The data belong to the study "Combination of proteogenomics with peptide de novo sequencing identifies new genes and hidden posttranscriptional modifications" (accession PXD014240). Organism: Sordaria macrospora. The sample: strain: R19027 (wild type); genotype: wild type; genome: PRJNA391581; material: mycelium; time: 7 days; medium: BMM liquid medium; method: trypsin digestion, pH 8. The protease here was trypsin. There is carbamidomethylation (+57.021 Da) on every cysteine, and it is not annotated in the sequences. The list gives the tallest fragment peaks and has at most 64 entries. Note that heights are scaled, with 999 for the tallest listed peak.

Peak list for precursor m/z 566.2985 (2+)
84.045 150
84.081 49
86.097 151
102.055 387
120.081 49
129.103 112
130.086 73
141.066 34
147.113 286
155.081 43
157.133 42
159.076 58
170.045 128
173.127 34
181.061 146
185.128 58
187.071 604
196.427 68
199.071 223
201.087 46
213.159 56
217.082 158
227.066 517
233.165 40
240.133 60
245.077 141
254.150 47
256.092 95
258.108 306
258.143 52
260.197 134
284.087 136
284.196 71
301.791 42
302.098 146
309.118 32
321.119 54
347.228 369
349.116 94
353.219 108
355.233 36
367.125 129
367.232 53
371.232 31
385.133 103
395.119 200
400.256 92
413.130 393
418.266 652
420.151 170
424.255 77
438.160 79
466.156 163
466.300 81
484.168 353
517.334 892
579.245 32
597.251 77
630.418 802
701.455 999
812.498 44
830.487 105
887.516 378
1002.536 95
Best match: EDGEALVASIK (confidence 99%)
Mods: none
Monoisotopic mass: 1130.5819 Da
Species: Sordaria macrospora
Precursor neutral mass: 1130.582 Da
Residues whose order the peaks leave open: E1-D2
Peaks accounted for:
ion	m/z
y1	147.113
y2	260.197
y3	347.228
y4	418.266
y5	517.334
y6	630.418
y7	701.455
y9	887.516
b2	245.077
b3	302.098
y1-H2O	129.103
y1-NH3	130.086
y4-H2O	400.256
b2-H2O	227.066
b3-H2O	284.087
b4-H2O	413.130
b5-H2O	484.168
b6-H2O	597.251
a1	102.055
a2	217.082
internal AS-H2O	141.066
internal AL-CO	157.133
internal AS	159.076
internal AL	185.128
internal GE	187.071
internal EA	201.087
internal LV	213.159
internal VAS-H2O	240.133
internal GEA	258.108
internal VAS	258.143
internal ALV	284.196
internal ALVA	355.233
internal LVAS	371.232
imm. E-H2O	84.045
imm. K-NH3	84.081
imm. L/I	86.097